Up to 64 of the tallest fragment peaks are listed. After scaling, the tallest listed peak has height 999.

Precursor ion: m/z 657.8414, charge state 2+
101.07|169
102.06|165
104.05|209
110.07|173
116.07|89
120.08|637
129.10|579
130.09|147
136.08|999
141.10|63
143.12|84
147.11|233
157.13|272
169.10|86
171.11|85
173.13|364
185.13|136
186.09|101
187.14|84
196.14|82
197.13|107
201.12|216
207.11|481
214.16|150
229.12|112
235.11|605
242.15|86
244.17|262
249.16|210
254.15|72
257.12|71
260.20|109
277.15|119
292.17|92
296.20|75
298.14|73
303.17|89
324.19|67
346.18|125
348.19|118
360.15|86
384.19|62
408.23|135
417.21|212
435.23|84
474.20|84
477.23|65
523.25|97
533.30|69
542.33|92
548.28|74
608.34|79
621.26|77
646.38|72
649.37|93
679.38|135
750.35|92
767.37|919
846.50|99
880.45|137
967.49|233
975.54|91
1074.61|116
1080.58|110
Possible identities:
  YALSLPFDNFK (prob. 0.99)
Chemical formula: C64H91N13O17; Matched intensity: 63%; Bond coverage: 7 of 10; Order not shown by the fragments: Y1-A2, P6-F7, N9-F10
Peak assignments: 120.08 [imm(F)]; 129.10 [y1-H2O]; 130.09 [y1-NH3]; 136.08 [imm(Y)]; 147.11 [y1]; 157.13 [internal-AL-CO]; 173.13 [internal-LS-CO]; 185.13 [internal-AL]; 201.12 [internal-LS]; 207.11 [a2]; 235.11 [b2]; 277.15 [y2-NH3]; 348.19 [b3]; 360.15 [internal-PFD]; 384.19 [y6++]; 408.23 [y3]; 417.21 [b4-H2O]; 435.23 [b4]; 474.20 [internal-PFDN]; 523.25 [y4]; 750.35 [y6-NH3]; 767.37 [y6]; 880.45 [y7]; 967.49 [y8]; 1080.58 [y9]

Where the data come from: Sample origin: Maribacter sp. MAR_2009_72. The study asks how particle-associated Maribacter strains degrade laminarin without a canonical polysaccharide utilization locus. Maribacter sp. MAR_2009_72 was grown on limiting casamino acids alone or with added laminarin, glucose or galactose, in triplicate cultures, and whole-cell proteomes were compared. Conditions of this sample: strain: MAR_2009_72 (DSM 29384); material: cells; medium: HaHa_100V with 0.3 g/L casamino acids; treatment: galactose; dose: 2 g/L; time: harvest at OD600 0.25. The protein sample was treated with trypsin for digestion. Fragment spectra were generated by HCD and measured on Q Exactive HF.